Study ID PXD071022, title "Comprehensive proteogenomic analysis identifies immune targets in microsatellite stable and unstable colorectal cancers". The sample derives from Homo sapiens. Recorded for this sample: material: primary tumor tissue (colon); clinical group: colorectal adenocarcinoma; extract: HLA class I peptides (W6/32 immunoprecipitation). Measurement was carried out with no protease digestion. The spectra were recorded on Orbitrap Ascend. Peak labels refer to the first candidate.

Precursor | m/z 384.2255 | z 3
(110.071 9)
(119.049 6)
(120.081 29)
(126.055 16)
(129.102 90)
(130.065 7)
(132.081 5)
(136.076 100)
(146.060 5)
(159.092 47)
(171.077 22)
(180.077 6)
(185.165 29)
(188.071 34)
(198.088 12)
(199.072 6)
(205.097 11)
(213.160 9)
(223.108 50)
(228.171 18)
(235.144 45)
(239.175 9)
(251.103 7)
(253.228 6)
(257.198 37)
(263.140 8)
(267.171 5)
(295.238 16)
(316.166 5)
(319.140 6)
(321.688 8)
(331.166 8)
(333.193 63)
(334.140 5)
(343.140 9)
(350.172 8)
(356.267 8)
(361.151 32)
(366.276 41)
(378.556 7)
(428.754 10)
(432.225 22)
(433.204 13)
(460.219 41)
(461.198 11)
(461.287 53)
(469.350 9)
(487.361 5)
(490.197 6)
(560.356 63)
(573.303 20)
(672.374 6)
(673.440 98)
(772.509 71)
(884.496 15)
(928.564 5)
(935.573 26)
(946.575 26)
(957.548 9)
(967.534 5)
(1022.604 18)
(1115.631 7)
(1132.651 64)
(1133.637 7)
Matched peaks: 205.097 -> y1 +W; 333.193 -> y2 +K; 461.287 -> y3 +K; 560.356 -> y4 +V; 673.440 -> y5 +L; 772.509 -> y6 +V; 935.573 -> y7 +Y; 1022.604 -> y8 +S; 946.575 -> b8; 316.166 -> y2-NH3; 198.088 -> b2-H2O; 199.072 -> b2-NH3; 361.151 -> b3-H2O; 460.219 -> b4-H2O; 573.303 -> b5-H2O; 672.374 -> b6-H2O; 928.564 -> b8-H2O; 185.165 -> internal VL-CO; 213.160 -> internal VL; 223.108 -> internal SY-CO; 228.171 -> internal VK; 235.144 -> internal YV-CO; 251.103 -> internal SY; 257.198 -> internal KK; 263.140 -> internal YV; 350.172 -> internal SYV; 356.267 -> internal VKK; 469.350 -> internal LVKK; 136.076 -> imm Y; 159.092 -> imm W
Possible identities:
#1 QSYVLVKKW | 0.99
Molecular formula: C56H87N13O13; Precursor error: +0.0 ppm; Matched intensity: 64%; Organism: Homo sapiens; Precursor neutral mass: 1149.655 Da